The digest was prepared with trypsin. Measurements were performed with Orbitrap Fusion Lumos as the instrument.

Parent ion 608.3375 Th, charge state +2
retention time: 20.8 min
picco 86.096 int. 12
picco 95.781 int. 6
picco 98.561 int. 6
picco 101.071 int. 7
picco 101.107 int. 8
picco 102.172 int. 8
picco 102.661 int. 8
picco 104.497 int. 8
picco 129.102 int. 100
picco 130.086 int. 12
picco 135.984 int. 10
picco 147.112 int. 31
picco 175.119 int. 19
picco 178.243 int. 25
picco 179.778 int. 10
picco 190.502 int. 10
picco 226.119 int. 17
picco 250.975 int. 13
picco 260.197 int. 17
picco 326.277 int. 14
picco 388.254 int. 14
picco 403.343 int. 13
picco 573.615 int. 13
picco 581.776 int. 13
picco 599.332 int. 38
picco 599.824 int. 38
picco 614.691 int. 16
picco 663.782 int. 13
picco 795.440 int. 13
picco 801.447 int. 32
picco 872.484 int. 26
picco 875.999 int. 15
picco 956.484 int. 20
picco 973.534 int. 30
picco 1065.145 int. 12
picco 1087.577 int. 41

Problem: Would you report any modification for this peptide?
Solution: No reportable modification.

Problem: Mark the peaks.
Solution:
86.096  immonium L/I
101.071  immonium Q
101.107  a1
129.102  y1-18
130.086  y1-17
147.112  y1
226.119  b2-17
260.197  y2
388.254  y3
599.332  precursor-18^2
599.824  precursor-17^2
801.447  y7
872.484  y8
956.484  b9
973.534  y9
1087.577  y10

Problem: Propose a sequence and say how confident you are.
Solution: KNTAAENVQLK
Est. probability: 0.99
Next best: none in contention

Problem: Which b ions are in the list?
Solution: b9.

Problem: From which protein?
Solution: Membrane protein (CTM58_03370, A0A1P8JKY2), residues 189 to 199; number of other genes with the same peptide: 10.

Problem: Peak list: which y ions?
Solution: y1, y2, y3, y7, y8, y9 and y10.